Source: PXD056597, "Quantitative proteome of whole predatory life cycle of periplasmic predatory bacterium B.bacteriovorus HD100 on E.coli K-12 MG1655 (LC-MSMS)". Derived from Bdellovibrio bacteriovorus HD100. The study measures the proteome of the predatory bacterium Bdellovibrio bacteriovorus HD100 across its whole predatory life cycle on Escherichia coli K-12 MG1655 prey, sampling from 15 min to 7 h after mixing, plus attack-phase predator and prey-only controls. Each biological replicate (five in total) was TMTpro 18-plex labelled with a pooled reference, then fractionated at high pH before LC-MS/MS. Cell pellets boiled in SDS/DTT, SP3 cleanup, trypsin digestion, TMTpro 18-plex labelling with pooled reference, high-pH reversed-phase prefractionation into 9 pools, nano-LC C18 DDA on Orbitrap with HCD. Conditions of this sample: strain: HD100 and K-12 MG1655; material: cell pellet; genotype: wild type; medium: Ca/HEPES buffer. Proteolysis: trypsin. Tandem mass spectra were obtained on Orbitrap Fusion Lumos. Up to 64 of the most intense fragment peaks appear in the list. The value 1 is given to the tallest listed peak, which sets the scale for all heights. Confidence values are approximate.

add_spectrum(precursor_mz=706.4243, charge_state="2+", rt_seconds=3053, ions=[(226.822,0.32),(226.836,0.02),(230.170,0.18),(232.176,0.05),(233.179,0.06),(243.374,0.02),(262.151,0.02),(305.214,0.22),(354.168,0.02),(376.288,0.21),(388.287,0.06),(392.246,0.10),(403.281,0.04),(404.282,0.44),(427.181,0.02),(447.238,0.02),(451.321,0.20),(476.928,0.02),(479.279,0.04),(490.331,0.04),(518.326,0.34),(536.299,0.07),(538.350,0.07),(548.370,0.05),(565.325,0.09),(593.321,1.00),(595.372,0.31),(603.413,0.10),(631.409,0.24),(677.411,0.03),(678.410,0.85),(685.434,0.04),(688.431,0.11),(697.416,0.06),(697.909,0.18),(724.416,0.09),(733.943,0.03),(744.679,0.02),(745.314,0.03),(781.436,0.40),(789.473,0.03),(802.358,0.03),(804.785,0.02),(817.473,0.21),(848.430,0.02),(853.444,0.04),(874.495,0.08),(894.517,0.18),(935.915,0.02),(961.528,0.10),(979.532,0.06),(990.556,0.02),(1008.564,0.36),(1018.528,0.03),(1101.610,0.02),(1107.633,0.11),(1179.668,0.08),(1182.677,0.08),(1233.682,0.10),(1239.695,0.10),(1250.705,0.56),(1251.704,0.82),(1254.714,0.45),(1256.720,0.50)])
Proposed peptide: [TMTpro]-VNLGEGSK[TMTpro] (confidence 0.99)
Error: +0.9 ppm; Matched intensity: 39%; Measured neutral mass: 1410.834 Da; Order taken from the database: none
Identified fragments: 451.321 = y(1), 538.350 = y(2), 595.372 = y(3), 724.416 = y(4), 781.436 = y(5), 894.517 = y(6), 1008.564 = y(7), 404.282 = b(1), 518.326 = b(2), 631.409 = b(3), 688.431 = b(4), 817.473 = b(5), 874.495 = b(6), 961.528 = b(7), 990.556 = y(7)-H2O, 376.288 = a(1), 490.331 = a(2), 603.413 = a(3), 789.473 = a(5), 697.416 = prec-H2O++, 697.909 = prec-NH3++, 305.214 = whole tag